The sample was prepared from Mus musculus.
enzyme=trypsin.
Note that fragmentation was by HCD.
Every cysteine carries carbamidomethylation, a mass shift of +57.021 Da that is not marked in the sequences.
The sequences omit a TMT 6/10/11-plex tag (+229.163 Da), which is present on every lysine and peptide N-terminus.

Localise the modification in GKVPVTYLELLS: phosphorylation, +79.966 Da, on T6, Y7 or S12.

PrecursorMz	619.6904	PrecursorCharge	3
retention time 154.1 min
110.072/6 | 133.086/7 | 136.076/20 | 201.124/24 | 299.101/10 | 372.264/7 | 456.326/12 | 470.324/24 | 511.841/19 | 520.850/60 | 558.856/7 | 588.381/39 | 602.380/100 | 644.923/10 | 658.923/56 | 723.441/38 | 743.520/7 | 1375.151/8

The signal assigned to b7 2+ at 602.380, b8 2+ at 658.923 and b9 2+ at 723.441 is compatible with S12 and not with Y7. The fragment evidence, b6 2+ at 520.850, b7 2+ at 602.380 and b8 2+ at 658.923, agrees with S12 but not with T6. The modification lies on S12, hence GKVPVTYLELLS[Phospho].

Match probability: 99%
What each peak is: {"b7 2+": 602.380, "b6 2+": 520.850, "b8 2+": 658.923, "b9 2+": 723.441, "y2-H3PO4": 201.124, "b5 2+": 470.324, "imm Y": 136.076, "b6-H2O 2+": 511.841, "y2": 299.101, "b3 2+": 372.264, "b3": 743.520}